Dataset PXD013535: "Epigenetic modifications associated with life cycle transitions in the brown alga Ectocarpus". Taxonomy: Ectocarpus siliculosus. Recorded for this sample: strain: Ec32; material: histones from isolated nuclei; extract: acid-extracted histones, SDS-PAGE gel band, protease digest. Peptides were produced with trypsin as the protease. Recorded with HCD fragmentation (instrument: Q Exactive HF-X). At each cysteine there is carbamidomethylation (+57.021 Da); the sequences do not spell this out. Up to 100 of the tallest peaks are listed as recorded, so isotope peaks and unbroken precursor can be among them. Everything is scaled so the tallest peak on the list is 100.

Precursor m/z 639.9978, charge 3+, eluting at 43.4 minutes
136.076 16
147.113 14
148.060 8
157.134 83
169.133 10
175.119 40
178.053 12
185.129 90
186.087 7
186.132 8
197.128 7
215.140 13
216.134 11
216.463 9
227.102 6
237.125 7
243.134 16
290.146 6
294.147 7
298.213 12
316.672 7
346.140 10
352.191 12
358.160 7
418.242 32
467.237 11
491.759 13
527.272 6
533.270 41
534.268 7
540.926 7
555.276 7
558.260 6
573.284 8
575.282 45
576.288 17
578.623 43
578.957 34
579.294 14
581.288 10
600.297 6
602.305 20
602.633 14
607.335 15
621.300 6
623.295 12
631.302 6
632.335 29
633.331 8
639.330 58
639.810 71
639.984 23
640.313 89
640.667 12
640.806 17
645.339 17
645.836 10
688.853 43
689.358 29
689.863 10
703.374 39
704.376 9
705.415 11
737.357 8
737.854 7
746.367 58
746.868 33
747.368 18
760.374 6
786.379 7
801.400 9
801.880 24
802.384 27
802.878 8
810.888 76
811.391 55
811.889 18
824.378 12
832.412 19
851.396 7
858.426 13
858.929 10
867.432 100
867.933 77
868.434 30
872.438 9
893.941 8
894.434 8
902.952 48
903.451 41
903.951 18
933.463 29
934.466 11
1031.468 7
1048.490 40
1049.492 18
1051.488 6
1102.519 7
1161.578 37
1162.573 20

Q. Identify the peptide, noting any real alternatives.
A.
1. LALEDSKLDTEAVDKDR, secure

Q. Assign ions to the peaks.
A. 175.119 [y1]; 290.146 [y2]; 418.242 [y3]; 533.270 [y4]; 632.335 [y5]; 316.672 [y5²⁺]; 703.374 [y6]; 352.191 [y6²⁺]; 832.412 [y7]; 933.463 [y8]; 467.237 [y8²⁺]; 1048.490 [y9]; 1161.578 [y10]; 581.288 [y10²⁺]; 645.339 [y11²⁺]; 688.853 [y12²⁺]; 746.367 [y13²⁺]; 810.888 [y14²⁺]; 540.926 [y14³⁺]; 867.432 [y15²⁺]; 578.623 [y15³⁺]; 902.952 [y16²⁺]; 602.305 [y16³⁺]; 185.129 [b2]; 298.213 [b3]; 872.438 [b16²⁺]; 1031.468 [y9-NH3]; 737.357 [y13-H2O²⁺]; 801.880 [y14-H2O²⁺]; 802.384 [y14-NH3²⁺]; 858.426 [y15-H2O²⁺]; 893.941 [y16-H2O²⁺]; 157.134 [a2]; 215.140 [LE-CO internal]; 216.134 [SK internal]; 243.134 [LE internal]; 358.160 [LED internal]; 186.132 [b2 13C]; 534.268 [y4 13C]; 578.957 [y15³⁺ 13C]; 579.294 [y15³⁺ 13C2]; 645.836 [y11²⁺ 13C]; 689.358 [y12²⁺ 13C]; 689.863 [y12²⁺ 13C2]; 704.376 [y6 13C]; 737.854 [y13-H2O²⁺ 13C]; 746.868 [y13²⁺ 13C]; 747.368 [y13²⁺ 13C2]; 811.391 [y14²⁺ 13C]; 811.889 [y14²⁺ 13C2]; 858.929 [y15-H2O²⁺ 13C]; 867.933 [y15²⁺ 13C]; 868.434 [y15²⁺ 13C2]; 903.451 [y16²⁺ 13C]; 903.951 [y16²⁺ 13C2]; 934.466 [y8 13C]; 1049.492 [y9 13C]; 1162.573 [y10 13C]